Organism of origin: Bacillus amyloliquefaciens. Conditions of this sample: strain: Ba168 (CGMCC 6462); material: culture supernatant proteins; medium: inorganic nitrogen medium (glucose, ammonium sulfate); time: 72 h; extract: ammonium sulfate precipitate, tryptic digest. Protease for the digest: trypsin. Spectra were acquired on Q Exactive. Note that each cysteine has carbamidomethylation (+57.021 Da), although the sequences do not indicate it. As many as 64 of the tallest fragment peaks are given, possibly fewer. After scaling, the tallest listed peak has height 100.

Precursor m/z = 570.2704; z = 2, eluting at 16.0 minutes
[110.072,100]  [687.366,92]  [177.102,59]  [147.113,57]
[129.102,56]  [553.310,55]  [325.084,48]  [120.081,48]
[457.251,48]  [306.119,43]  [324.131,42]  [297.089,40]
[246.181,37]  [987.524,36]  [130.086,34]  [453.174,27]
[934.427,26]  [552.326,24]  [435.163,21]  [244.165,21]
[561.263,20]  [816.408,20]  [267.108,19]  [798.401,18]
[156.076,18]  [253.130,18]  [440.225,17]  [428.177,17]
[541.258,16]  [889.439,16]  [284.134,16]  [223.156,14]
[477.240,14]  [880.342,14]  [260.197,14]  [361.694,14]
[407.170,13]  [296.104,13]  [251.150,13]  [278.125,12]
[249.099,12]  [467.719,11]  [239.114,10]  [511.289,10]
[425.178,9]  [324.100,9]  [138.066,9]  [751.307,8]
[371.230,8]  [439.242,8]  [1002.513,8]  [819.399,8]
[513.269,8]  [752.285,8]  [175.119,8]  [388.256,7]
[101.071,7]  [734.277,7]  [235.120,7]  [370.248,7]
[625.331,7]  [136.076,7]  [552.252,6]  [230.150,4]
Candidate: EGHEPSDQLK (99%)
Error: +0.7 ppm
Intensity explained: 46%
Backbone bonds with an ion: 6 of 9
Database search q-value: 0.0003
Measured neutral mass: 1138.526 Da
Order not shown by the fragments: E1-G2, P5-D7
Annotated peaks: 101.071 = imm Q; 110.072 = imm H; 129.102 = y1-H2O+; 130.086 = y1-NH3+; 147.113 = y1+; 260.197 = y2+; 306.119 = b3-H2O+; 324.131 = b3+; 370.248 = y3-H2O+; 371.230 = y3-NH3+; 388.256 = y3+; 425.178 = a4+; 428.177 = int(PSDQ); 435.163 = b4-H2O+; 453.174 = b4+; 477.240 = y8++; 541.258 = int(PSDQL); 561.263 = p-H2O++; 687.366 = y6+; 734.277 = b7-H2O+; 752.285 = b7+; 798.401 = y7-H2O+; 816.408 = y7+; 880.342 = b8+